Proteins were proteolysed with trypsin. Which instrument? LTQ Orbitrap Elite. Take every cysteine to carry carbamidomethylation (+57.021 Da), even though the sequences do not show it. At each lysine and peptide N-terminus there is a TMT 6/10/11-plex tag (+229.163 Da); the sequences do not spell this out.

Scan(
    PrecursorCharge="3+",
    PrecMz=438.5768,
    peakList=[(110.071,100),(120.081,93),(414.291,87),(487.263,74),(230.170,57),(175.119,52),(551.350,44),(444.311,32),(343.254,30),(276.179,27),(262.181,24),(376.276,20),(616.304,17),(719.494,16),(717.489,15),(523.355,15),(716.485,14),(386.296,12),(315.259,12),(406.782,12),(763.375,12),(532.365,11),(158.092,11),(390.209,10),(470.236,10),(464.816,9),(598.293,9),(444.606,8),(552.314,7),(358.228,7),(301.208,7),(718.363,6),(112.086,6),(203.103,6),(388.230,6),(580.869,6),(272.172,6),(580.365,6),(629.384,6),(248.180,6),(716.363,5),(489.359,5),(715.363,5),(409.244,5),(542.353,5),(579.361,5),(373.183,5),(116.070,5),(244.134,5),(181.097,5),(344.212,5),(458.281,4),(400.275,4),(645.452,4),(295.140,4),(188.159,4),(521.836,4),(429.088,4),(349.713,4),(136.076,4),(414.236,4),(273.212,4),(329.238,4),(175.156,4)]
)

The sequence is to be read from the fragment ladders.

Given a precursor m/z of 438.5768 and a charge of 3+, the neutral mass equals 1312.709 Da.

The y-ion series, read from the C-terminus, with a start of 19.018 (water plus a proton):
y1 175.119: +156.101 = R
y3 390.209: +215.090 = a gap consistent with N + T, or Q + S
y4 487.263: +97.054 = P
y5 616.304: +129.041 = E
y6 763.375: +147.071 = F
The gap from the last y ion to the whole peptide (MH+) is 550.34, which corresponds to a gap of unknown composition

b ions read from the N-terminal end; the starting point is a proton (1.007):
b1 343.254: +342.247 = L/I with the terminal +229.16
b2 414.291: +71.037 = A
b3 551.350: +137.059 = H

Partial sequence: LAHFEP{215.090}R. L is written for L/I.

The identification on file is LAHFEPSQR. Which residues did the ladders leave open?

The gap of 215.090 is SQ, calculated 215.091.
Total: 1312.709 Da calculated, 1312.709 Da from the precursor.

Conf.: 99%
What each peak is: 175.119 y1, 390.209 y3, 487.263 y4, 244.134 y4^2+, 616.304 y5, 763.375 y6, 343.254 b1, 414.291 b2, 551.350 b3, 276.179 b3^2+, 349.713 b4^2+, 414.236 b5^2+, 158.092 y1-17, 373.183 y3-17, 470.236 y4-17, 598.293 y5-18, 315.259 a1, 386.296 a2, 523.355 a3, 110.071 imm H, 112.086 imm R-17, 120.081 imm F, 230.170 whole tag